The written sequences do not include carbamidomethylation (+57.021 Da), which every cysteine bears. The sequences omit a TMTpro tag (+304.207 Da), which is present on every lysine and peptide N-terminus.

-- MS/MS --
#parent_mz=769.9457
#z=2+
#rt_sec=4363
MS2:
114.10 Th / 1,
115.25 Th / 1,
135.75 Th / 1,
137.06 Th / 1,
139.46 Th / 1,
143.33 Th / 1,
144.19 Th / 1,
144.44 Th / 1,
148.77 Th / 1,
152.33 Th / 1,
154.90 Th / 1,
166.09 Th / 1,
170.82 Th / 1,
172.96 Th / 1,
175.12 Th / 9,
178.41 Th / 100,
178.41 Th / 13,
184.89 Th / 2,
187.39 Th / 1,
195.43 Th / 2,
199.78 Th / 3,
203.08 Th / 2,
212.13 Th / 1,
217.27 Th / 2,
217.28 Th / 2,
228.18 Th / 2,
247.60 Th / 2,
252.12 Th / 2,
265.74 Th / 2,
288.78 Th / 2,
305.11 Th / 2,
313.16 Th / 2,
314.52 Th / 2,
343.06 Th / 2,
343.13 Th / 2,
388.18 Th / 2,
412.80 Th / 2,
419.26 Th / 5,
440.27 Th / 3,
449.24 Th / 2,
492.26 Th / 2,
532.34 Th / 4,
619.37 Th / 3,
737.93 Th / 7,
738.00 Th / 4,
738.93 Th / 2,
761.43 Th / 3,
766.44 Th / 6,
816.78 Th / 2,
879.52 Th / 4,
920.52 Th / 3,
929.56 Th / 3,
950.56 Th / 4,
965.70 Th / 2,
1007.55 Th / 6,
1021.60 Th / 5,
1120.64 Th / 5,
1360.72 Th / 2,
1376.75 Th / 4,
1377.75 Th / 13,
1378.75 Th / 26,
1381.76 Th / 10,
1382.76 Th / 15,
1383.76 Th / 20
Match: NLSFIAALTER (near certain)
Modified residues: only the fixed ones
Formula: C63[13C]7H116N16[15N]2O20
Calculated mass: 1537.8789 Da
Mass error: -1.3 ppm
Cleavages seen: 8 of 10
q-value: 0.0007
From protein: Protein phosphatase 1 regulatory subunit 3E (PPP1R3E, Q9H7J1)
Observed mass: 1537.877 Da
Stretches of unproven order: L8-E10
Peak identities: 175.12 is y1; 388.18 is y3-NH3; 419.26 is b1; 532.34 is b2; 619.37 is b3; 761.43 is prec-NH3++; 766.44 is b4; 879.52 is b5; 920.52 is y8; 950.56 is b6; 1007.55 is y9; 1021.60 is b7; 1120.64 is y10

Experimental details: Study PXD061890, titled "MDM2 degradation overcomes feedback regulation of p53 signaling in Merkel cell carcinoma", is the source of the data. The biological source of the sample is Homo sapiens. Proteolytic enzyme: trypsin. Setup: Orbitrap Fusion Lumos, HCD.